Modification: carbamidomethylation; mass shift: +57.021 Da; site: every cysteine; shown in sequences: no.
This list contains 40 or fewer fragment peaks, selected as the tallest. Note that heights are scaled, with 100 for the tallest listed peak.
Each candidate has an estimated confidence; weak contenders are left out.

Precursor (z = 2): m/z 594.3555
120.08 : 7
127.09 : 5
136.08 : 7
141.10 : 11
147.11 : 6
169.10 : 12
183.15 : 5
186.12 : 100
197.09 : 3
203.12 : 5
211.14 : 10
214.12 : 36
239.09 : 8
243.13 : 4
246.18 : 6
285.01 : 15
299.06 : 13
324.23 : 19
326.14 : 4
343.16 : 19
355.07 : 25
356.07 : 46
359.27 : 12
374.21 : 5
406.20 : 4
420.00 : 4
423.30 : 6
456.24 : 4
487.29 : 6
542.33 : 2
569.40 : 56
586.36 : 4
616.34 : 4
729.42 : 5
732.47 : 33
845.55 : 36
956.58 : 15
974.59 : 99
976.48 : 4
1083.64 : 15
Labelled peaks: 147.11 y1; 246.18 y2; 359.27 y3; 569.40 y5; 732.47 y6; 845.55 y7; 974.59 y8; 214.12 b2; 343.16 b3; 456.24 b4; 956.58 y8-H2O; 197.09 b2-NH3; 326.14 b3-NH3; 186.12 a2; 183.15 PI-CO internal; 211.14 PI internal; 243.13 EL internal; 324.23 PII internal; 374.21 LYP internal; 406.20 ELY internal; 423.30 PIIV internal; 487.29 LYPI internal; 136.08 imm. Y
Sequence: NVELYPIIVK - 99%
Calculated mass: 1186.6962 Da; Intensity explained: 72%

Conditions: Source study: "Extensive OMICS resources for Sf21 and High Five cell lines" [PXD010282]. Organisms in this study: Spodoptera frugiperda and Trichoplusia ni. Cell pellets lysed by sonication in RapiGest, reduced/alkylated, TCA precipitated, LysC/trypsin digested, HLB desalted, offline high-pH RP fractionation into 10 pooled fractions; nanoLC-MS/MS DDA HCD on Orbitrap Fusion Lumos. Recorded for this sample: strain: High Five; material: cells; extract: tryptic peptides, high pH reversed-phase prefractionated; method: MaxQuant Andromeda peak list, HCD FTMS. The digestion used trypsin. Where isotope peaks gave a fragment's charge, it was converted to its singly charged m/z.